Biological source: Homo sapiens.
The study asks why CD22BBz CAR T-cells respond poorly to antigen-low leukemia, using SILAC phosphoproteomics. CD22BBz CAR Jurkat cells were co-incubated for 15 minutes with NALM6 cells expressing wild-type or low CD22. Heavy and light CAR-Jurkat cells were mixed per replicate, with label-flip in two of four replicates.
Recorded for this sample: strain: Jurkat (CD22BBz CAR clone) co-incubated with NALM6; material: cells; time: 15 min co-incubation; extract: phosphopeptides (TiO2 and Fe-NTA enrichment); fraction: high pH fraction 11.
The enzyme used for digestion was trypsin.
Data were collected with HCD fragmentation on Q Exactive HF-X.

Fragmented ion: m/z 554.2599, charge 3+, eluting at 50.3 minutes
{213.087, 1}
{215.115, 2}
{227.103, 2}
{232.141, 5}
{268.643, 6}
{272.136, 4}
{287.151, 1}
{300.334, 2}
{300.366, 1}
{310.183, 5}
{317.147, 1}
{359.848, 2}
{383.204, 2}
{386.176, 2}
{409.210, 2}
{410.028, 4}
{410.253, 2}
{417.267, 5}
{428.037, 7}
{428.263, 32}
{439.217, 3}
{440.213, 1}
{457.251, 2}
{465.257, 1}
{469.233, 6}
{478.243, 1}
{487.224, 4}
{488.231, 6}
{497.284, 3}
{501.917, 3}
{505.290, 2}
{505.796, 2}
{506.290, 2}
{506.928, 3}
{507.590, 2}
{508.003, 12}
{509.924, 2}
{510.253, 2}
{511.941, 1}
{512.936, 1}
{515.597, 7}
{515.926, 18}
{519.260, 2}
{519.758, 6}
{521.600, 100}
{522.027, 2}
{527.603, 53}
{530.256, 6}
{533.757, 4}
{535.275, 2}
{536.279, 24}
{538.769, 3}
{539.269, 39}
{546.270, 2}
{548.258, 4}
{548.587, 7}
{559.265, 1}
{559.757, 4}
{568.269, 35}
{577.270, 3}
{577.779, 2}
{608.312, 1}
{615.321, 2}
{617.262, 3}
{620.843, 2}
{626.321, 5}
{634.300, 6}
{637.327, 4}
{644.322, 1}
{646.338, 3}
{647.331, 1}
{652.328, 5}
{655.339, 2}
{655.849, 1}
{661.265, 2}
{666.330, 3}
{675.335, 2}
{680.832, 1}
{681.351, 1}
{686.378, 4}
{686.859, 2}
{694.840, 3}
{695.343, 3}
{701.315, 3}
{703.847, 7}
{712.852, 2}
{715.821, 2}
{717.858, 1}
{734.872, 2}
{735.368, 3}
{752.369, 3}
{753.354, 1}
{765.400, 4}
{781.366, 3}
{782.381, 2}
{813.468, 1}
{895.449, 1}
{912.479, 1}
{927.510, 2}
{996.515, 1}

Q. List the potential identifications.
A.
* RDNTFFRES[Phospho]PVGR | 99%

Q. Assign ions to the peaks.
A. y(2)-NH3 = 215.115, y(2) = 232.141, b(2) = 272.136, b(3) = 386.176, y(4)-H2O = 410.253, y(4) = 428.263, y(8)-H3PO4 2+ = 465.257, b(7) 2+ = 469.233, b(4) = 487.224, y(5)-H3PO4 = 497.284, p-H3PO4 3+ = 521.600, b(8) 2+ = 533.757, p-H2O 3+ = 548.258, p-NH3 3+ = 548.587, b(9)-H3PO4 2+ = 568.269, b(9) 2+ = 617.262, y(6)-H3PO4 = 626.321, b(5) = 634.300, y(11)-H3PO4 2+ = 646.338, b(11)-H3PO4 2+ = 666.330, b(12)-H3PO4 2+ = 694.840, b(12)-H3PO4 2+ isotope = 695.343, y(12)-H3PO4 2+ = 703.847, b(6) = 781.366

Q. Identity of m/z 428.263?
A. The ion y(4) accounts for m/z 428.263: the last 4 residues (PVGR), charge 1+.

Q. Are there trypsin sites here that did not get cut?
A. 2 found, after R1 and R7.

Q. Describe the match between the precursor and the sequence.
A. Since the calculated m/z is 554.2579, the error works out to +3.6 ppm.